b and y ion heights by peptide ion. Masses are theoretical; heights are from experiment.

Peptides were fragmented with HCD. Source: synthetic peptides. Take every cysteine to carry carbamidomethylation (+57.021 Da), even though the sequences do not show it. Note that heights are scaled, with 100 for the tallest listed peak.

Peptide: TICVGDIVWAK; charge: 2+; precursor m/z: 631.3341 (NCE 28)
-----
1047.529 100 [y9]
788.430 76 [y7]
524.268 53 [y9^2+]
215.139 37 [b2]
887.499 37 [y8]
375.170 28 [b3]
404.229 19 [y3]
503.298 9 [y4]
616.382 9 [y5]
218.150 7 [y2]
731.409 6 [y6]
147.113 4 [y1]
580.810 4 [y10^2+]
474.238 3 [b4]
-----

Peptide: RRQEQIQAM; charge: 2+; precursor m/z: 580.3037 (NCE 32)
-----
470.260 100 [b7^2+]
150.058 43 [y1]
349.688 29 [b5^2+]
406.230 29 [b6^2+]
505.778 29 [b8^2+]
221.095 14 [y2]
570.311 14 [b4]
-----

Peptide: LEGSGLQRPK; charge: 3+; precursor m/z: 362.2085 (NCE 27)
-----
421.746 100 [y8^2+]
528.325 75 [y4]
486.267 50 [y9^2+]
393.235 35 [y7^2+]
698.431 34 [y6]
349.719 31 [y6^2+]
400.267 27 [y3]
244.166 20 [y2]
243.134 17 [b2]
641.409 15 [y5]
321.208 10 [y5^2+]
785.463 8 [y7]
842.484 4 [y8]
147.113 3 [y1]
264.666 3 [y4^2+]
444.209 3 [b5]
300.155 1 [b3]
-----

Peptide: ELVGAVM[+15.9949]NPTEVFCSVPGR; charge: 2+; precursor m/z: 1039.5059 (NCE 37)
-----
329.193 100 [y3]
1248.604 67 [y11]
822.393 32 [y7]
921.461 26 [y8]
243.134 25 [b2]
1362.647 25 [y12]
175.119 20 [y1]
675.324 18 [y6]
515.294 15 [y5]
1050.504 13 [y9]
428.262 11 [y4]
470.261 11 [b5]
1151.551 9 [y10]
399.224 7 [b4]
232.140 5 [y2]
1509.682 5 [y13]
342.202 4 [b3]
569.329 3 [b6]
1608.751 2 [y14]
-----